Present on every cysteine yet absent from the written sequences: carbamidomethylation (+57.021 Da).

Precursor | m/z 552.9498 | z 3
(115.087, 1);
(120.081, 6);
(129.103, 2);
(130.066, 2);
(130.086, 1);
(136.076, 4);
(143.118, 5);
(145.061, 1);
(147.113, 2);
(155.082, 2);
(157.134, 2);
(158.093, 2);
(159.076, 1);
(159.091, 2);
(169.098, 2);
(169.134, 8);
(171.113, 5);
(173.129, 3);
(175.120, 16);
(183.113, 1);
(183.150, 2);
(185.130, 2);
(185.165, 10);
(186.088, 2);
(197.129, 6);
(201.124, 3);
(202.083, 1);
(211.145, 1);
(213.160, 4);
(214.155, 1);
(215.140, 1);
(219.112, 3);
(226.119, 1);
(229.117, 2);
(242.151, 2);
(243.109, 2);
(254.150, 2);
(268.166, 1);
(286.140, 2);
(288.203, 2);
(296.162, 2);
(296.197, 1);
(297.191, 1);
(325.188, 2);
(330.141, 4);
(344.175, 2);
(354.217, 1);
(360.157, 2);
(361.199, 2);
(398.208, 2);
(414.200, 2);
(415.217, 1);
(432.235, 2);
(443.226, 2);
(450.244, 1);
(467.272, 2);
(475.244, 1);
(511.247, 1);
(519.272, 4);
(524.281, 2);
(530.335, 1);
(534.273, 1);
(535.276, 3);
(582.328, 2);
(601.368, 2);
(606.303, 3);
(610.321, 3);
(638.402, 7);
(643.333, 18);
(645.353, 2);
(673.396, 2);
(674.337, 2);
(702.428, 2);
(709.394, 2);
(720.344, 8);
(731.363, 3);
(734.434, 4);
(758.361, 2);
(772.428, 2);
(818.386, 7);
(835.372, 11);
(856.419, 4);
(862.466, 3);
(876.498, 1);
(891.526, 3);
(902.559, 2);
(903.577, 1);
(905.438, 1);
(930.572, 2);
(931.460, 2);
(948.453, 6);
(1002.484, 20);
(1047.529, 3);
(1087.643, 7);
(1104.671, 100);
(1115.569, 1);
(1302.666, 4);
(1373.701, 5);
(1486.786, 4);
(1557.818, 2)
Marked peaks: y1 +R (175.120), y2 +W (361.199), y3 +A (432.235), y4 +S (519.272), y5 +S (606.303), y6 +N (720.344), y7 +D (835.372), y8 +I (948.453), y9 +V (1047.529), b2 +VA (171.113), b3 +D (286.140), b5 +AG (414.200), b6 +P (511.247), b7 +V (610.321), b8 +V (709.394), y1-NH3 (158.093), y2-NH3 (344.175), a2 (143.118), a7 (582.328), immonium W (159.091)
First choice: VADAGPVVIDNSSAWR (near certain)
Mods: none
Elemental formula: C72H113N21O24
Precursor mass error: +0.5 ppm
Explained intensity: 20%
Bonds covered: 13 of 15
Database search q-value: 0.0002
Measured neutral mass: 1655.828 Da

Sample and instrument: Sample: Streptomyces rimosus subsp. rimosus. Experimental condition: material: cells. Digestion enzyme: trypsin. Mass spectrometer used: Q Exactive HF. Peaks come from MaxQuant's processed lists, in which most multiply charged fragments are given as 1+.